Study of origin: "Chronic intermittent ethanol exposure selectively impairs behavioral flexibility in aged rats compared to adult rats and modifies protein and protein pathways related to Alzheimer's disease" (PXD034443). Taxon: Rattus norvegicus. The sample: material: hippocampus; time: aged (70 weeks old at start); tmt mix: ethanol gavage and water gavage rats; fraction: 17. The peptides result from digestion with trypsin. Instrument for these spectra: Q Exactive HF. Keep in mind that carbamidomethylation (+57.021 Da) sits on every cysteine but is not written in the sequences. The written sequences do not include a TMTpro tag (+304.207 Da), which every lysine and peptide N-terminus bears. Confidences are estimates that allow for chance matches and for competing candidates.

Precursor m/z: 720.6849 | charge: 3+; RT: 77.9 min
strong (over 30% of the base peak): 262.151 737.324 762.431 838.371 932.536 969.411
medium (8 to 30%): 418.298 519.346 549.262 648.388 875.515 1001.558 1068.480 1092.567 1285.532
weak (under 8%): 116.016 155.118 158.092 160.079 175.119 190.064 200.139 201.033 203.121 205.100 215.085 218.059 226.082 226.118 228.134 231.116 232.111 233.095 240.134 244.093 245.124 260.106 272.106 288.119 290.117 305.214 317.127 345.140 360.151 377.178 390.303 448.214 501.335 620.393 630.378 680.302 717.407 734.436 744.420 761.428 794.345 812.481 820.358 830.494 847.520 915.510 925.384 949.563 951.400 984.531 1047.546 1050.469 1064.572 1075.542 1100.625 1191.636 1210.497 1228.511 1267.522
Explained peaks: 175.119 [y1 +R]; 262.151 [y2 +S]; 377.178 [y3 +D]; 448.214 [y4 +A]; 549.262 [y5 +T]; 680.302 [y6 +M]; 737.324 [y7 +G]; 838.371 [y8 +T]; 969.411 [y9 +M]; 1068.480 [y10 +V]; 1228.511 [y11 +C]; 1285.532 [y12 +G]; 418.298 [b1 +I]; 519.346 [b2 +T]; 648.388 [b3 +E]; 762.431 [b4 +N]; 875.515 [b5 +I]; 932.536 [b6 +G]; 1092.567 [b7 +C]; 1191.636 [b8 +V]; 158.092 [y1-NH3]; 245.124 [y2-NH3]; 360.151 [y3-NH3]; 820.358 [y8-H2O]; 951.400 [y9-H2O]; 1050.469 [y10-H2O]; 1210.497 [y11-H2O]; 1267.522 [y12-H2O]; 501.335 [b2-H2O]; 630.378 [b3-H2O]; 744.420 [b4-H2O]; 915.510 [b6-NH3]; 1075.542 [b7-NH3]; 390.303 [a1]; 620.393 [a3]; 734.436 [a4]; 847.520 [a5]; 1064.572 [a7]; 190.064 [int GC-CO]; 200.139 [int NI-CO]; 203.121 [int VM-CO]; 205.100 [int MT-CO]; 215.085 [int MT-H2O]; 218.059 [int GC]; 226.082 [int EN-H2O]; 228.134 [int NI]; 231.116 [int VM]; 232.111 [int CV-CO]; 233.095 [int MT]; 244.093 [int EN]; 260.106 [int CV]; 272.106 [int MTG-H2O]; 288.119 [int TAD]; 290.117 [int MTG]; 317.127 [int GCV]; 345.140 [int TEN]; 305.214 [intact tag]
Potential peptides:
  ITENIGCVMTGMTADSR (0.99)
Modifications: only the fixed ones
Chemical formula: C81[13C]7H151N23[15N]2O31S3
Explained intensity: 90%
From protein: Proteasome subunit alpha type-6 (Psma6, P60901)
Order taken from the database: none